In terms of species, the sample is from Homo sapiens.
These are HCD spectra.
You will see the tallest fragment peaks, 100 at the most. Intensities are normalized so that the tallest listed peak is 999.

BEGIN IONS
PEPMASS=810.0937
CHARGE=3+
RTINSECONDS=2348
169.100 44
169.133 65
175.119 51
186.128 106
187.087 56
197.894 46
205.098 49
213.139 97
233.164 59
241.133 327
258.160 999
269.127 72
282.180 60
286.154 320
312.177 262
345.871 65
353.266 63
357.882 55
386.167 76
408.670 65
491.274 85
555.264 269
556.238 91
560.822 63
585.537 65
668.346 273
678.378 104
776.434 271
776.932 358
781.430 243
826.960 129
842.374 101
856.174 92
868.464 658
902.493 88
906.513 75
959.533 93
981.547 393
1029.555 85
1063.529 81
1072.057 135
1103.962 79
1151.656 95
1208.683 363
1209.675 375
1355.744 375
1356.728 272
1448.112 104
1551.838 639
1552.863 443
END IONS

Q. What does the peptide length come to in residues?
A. Length: 23 residues.

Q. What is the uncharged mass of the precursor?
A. 2427.259 Da, found by subtracting 1.00728 from the m/z and multiplying the difference by 3.

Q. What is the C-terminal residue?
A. It is arginine (R).

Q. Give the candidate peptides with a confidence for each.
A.
  WVSGTSASTPVFGGILSLINEHR (confidence 99%)

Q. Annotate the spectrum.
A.
175.119  y1
205.098  int(FG)
258.160  a2
269.127  y4-18^2+
286.154  b2
312.177  y2
491.274  y8^2+
555.264  y4
668.346  y5
678.378  y12^2+
776.434  y14^2+
776.932  y14^2+ iso1
781.430  y6
826.960  y15^2+
868.464  y7
981.547  y8
1072.057  y21^2+
1151.656  y10
1208.683  y11
1355.744  y12